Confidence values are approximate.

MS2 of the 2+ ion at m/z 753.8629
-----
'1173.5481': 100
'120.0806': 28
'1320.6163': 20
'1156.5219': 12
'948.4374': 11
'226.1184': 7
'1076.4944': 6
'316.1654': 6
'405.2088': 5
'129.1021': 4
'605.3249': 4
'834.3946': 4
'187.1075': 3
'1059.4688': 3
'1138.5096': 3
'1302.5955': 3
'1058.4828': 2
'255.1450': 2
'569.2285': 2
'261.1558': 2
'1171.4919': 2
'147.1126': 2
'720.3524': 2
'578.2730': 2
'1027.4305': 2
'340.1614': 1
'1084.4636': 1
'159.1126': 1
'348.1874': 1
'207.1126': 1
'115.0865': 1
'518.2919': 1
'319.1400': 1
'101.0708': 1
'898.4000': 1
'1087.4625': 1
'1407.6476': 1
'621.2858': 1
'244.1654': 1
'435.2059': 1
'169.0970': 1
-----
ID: VSFPQNNDSLGSNK (firm, 99%)
Precursor mass error: +0.1 ppm; Explained intensity: 93%; Bonds covered: 13 of 13; Observed mass: 1505.711 Da
Annotated peaks: 101.0708: Imm-Q; 120.0806: Imm-F; 129.1021: y1-H2O; 147.1126: y1; 159.1126: a2; 169.0970: b2-H2O; 187.1075: b2; 226.1184: internal-PQ; 261.1558: y2; 316.1654: b3-H2O; 340.1614: internal-PQN; 348.1874: y3; 405.2088: y4; 518.2919: y5; 569.2285: internal-PQNND; 578.2730: y11-H2O²⁺; 605.3249: y6; 720.3524: y7; 834.3946: y8; 948.4374: y9; 1058.4828: y10-H2O; 1059.4688: y10-NH3; 1076.4944: y10; 1156.5219: y11-NH3; 1173.5481: y11; 1302.5955: y12-H2O; 1320.6163: y12; 1407.6476: y13

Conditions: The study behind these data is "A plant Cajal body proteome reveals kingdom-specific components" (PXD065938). The biological material was derived from Nicotiana benthamiana. Sample conditions: material: leaf nuclear fractions and isolated Cajal bodies; extract: fluorescence-activated sorted nuclei and particles, crosslink reversed; method: label-free, Orbitrap Exploris 480, top20 HCD; pooled peak list. Digestion enzyme: trypsin. Fragments with a clear isotope pattern were recalculated as singly charged ions.